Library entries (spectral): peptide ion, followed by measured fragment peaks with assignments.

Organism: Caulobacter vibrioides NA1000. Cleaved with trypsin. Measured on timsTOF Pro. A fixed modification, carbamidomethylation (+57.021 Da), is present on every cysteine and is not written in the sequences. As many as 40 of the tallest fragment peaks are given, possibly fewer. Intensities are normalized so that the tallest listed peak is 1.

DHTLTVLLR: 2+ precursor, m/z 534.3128
• 187.142|0.09
• 225.097|0.09 = a2
• 233.098|0.12
• 253.091|0.70 = b2
• 271.174|0.09 = y2-NH3
• 299.179|0.14
• 314.202|0.09
• 336.128|0.18 = b3-H2O
• 354.143|0.26 = b3
• 387.266|0.09
• 395.200|0.12
• 395.266|0.09
• 401.290|0.13 = y3
• 410.768|0.12
• 423.201|0.12
• 430.756|0.09
• 449.215|0.14 = b4-H2O
• 459.776|0.11
• 467.238|0.11
• 476.733|0.10
• 476.798|0.37 = y8(2+)
• 482.299|0.10
• 500.350|0.39 = y4
• 508.290|0.11
• 516.306|0.23
• 517.288|0.21
• 525.208|0.09
• 525.304|0.69 = precursor-H2O(2+)
• 601.401|0.76 = y5
• 620.355|0.10
• 714.485|0.97 = y6
• 715.446|0.10
• 797.522|0.10 = y7-H2O
• 807.503|0.10
• 815.534|1.00 = y7
• 815.544|0.71
• 817.516|0.09
• 825.514|0.16
• 863.430|0.09
• 934.576|0.99 = y8-H2O
Probability correct: 99%

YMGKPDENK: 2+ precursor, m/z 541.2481
• 229.087|0.03
• 261.150|0.03
• 267.114|0.06 = a2
• 275.202|0.03
• 295.109|0.04 = b2
• 297.114|0.04
• 339.143|0.03
• 359.167|0.03
• 372.205|0.03
• 390.186|0.06
• 390.198|0.08 = y3
• 397.143|0.05
• 451.202|0.03 = y8-NH3(2+)
• 453.725|0.03
• 457.165|0.03
• 467.215|0.03
• 478.751|0.03
• 488.715|0.03
• 519.234|0.04
• 519.768|0.04
• 520.313|0.04
• 524.229|0.03
• 527.247|0.05
• 528.240|0.05
• 533.229|0.04
• 545.277|0.13
• 602.276|0.51 = y5
• 602.297|0.05
• 658.356|0.05
• 739.284|0.03
• 770.358|0.03 = y7-NH3
• 779.319|0.03
• 787.382|0.15
• 787.399|0.13 = y7
• 787.434|0.03
• 794.323|0.03
• 900.438|0.03
• 901.412|0.03 = y8-NH3
• 918.429|0.15 = y8
• 1081.491|1.00 = precursor
Probability correct: 95%